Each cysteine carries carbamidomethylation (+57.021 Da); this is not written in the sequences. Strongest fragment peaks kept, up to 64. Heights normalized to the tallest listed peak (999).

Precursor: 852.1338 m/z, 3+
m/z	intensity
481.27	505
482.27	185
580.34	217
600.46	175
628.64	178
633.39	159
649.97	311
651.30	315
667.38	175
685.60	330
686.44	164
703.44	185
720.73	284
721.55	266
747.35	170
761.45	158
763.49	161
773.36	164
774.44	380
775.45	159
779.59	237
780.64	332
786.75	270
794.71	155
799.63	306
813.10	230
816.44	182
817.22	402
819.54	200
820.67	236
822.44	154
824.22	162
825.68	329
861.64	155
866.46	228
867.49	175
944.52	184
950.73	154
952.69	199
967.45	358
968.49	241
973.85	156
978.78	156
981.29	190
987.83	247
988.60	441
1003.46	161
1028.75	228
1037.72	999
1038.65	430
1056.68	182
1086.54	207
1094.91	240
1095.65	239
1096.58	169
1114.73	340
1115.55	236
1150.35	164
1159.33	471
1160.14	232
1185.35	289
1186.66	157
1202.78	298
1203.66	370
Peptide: NR[+6.0201]LEALASPQIVAAFTSQAVDQSK[+4.0251]
P(correct): 99%
Mods: a heavy SILAC label on R2 and a SILAC label on K24
Formula: C104[13C]6H178[2H]4N32O37
Intensity explained: 40%
Cleavages seen: 14 of 23
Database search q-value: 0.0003
Order taken from the database: N1-L6, S8-Q10, S17-Q18, D21-Q22
Explained peaks:
481.27	505	y4
482.27	185	y4 iso1
580.34	217	y5
600.46	175	b11^2
628.64	178	unknown
633.39	159	unknown
649.97	311	b12^2
651.30	315	y6
667.38	175	unknown
685.60	330	b13^2
686.44	164	unknown
703.44	185	b6
720.73	284	unknown
721.55	266	unknown
747.35	170	unknown
761.45	158	unknown
763.49	161	unknown
773.36	164	unknown
774.44	380	b7
775.45	159	b7 iso1
779.59	237	unknown
780.64	332	unknown
786.75	270	unknown
794.71	155	b15^2
799.63	306	unknown
813.10	230	unknown
816.44	182	unknown
817.22	402	unknown
819.54	200	unknown
820.67	236	unknown
822.44	154	unknown
824.22	162	unknown
825.68	329	unknown
861.64	155	unknown
866.46	228	y8
867.49	175	unknown
944.52	184	unknown
950.73	154	unknown
952.69	199	b18^2
967.45	358	y9
968.49	241	y9 iso1
973.85	156	unknown
978.78	156	unknown
981.29	190	unknown
987.83	247	unknown
988.60	441	unknown
1003.46	161	unknown
1028.75	228	unknown
1037.72	999	b20^2
1038.65	430	unknown
1056.68	182	unknown
1086.54	207	b10
1094.91	240	unknown
1095.65	239	unknown
1096.58	169	unknown
1114.73	340	y10
1115.55	236	y10 iso1
1150.35	164	unknown
1159.33	471	b22^2
1160.14	232	unknown
1185.35	289	unknown
1186.66	157	unknown
1202.78	298	b23^2
1203.66	370	unknown

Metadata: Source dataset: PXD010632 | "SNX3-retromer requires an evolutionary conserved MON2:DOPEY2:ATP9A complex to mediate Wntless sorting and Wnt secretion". Species: Homo sapiens. SILAC-labelled (light/medium/heavy) RPE-1 cells lysed in NP40 buffer; GFP nanotrap immunoisolation; pooled beads eluted in LDS buffer; SDS-PAGE separation; LC-MS/MS on LTQ Orbitrap Velos. Protein cleavage by trypsin. Run on LTQ Orbitrap Velos, fragmented with CID. Fragment m/z values are accurate only to about 0.5.